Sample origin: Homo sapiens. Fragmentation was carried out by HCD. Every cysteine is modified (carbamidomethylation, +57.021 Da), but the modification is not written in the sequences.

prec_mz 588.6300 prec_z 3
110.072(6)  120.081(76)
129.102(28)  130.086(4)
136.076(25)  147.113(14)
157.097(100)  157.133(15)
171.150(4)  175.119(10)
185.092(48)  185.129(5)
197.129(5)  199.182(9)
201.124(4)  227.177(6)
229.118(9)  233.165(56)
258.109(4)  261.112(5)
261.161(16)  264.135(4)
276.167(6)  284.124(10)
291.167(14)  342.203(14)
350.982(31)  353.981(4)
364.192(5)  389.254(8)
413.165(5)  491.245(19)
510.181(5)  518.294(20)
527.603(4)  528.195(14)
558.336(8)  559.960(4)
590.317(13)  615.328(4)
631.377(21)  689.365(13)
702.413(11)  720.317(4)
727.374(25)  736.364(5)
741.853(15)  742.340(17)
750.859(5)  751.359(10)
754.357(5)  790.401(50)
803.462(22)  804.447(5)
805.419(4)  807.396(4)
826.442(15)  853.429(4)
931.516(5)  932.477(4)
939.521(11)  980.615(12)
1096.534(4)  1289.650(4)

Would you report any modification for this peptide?
No reportable modification.

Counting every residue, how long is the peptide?
Length: 17 residues.

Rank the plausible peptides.
SPPGEEDLLVHVAEGSK (prob. 99%)

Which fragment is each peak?
y1 147.113
y3 291.167
y5 491.245
y6 590.317
y7 727.374
y7++ 364.192
y8 826.442
y9 939.521
y15++ 790.401
b2 185.092
y1-H2O 129.102
y1-NH3 130.086
y10-NH3++ 518.294
b3-H2O 264.135
a2 157.097
int AEG 258.109
int PGE 284.124
int DLL 342.203
int PGEE 413.165
int PGEED 528.195
immonium H 110.072

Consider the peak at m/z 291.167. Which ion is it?
mz=291.167; ion=y3; description=the last 3 residues (GSK), charge 1+